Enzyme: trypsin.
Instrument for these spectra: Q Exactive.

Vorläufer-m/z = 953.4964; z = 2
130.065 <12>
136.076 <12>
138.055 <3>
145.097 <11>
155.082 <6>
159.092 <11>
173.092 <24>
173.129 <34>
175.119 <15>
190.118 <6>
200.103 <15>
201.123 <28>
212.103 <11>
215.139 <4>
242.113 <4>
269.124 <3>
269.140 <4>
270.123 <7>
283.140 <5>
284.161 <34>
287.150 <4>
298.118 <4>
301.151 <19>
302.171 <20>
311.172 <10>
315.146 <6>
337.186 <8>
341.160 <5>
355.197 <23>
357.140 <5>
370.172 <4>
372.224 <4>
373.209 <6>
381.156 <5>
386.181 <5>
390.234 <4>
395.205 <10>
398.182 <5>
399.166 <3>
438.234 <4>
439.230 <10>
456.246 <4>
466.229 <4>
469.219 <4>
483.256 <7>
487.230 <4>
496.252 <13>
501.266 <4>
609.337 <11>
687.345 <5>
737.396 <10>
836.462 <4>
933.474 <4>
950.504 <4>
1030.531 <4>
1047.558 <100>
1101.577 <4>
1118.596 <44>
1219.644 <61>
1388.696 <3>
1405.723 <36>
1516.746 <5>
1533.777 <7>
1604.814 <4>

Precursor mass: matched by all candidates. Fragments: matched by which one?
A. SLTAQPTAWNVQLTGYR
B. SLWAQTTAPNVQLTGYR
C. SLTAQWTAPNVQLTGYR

Answer: C (SLTAQWTAPNVQLTGYR). Matched b and y ions stand at 14 for A, 12 for B and 18 for C.

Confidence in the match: 99%
Annotated peaks:
m/z 136.076: Y immonium
m/z 145.097: internal TA-CO
m/z 155.082: internal TA-H2O
m/z 159.092: W immonium
m/z 173.092: internal TA
m/z 173.129: a2
m/z 175.119: y1
m/z 200.103: internal AQ
m/z 201.123: b2
m/z 212.103: internal PN
m/z 215.139: internal LT
m/z 283.140: internal APN
m/z 284.161: b3-H2O
m/z 287.150: internal QW-CO
m/z 301.151: internal TAQ
m/z 302.171: b3
m/z 311.172: internal PNV
m/z 315.146: internal QW
m/z 355.197: b4-H2O
m/z 373.209: b4
m/z 386.181: internal AQW
m/z 395.205: y3
m/z 439.230: internal PNVQ
m/z 483.256: b5-H2O
m/z 487.230: internal TAQW
m/z 496.252: y4
m/z 501.266: b5
m/z 609.337: y5
m/z 687.345: b6
m/z 737.396: y6
m/z 836.462: y7
m/z 933.474: y8-NH3
m/z 950.504: y8
m/z 1030.531: y9-NH3
m/z 1047.558: y9
m/z 1101.577: y10-NH3
m/z 1118.596: y10
m/z 1219.644: y11
m/z 1388.696: y12-NH3
m/z 1405.723: y12
m/z 1516.746: y13-NH3
m/z 1533.777: y13
m/z 1604.814: y14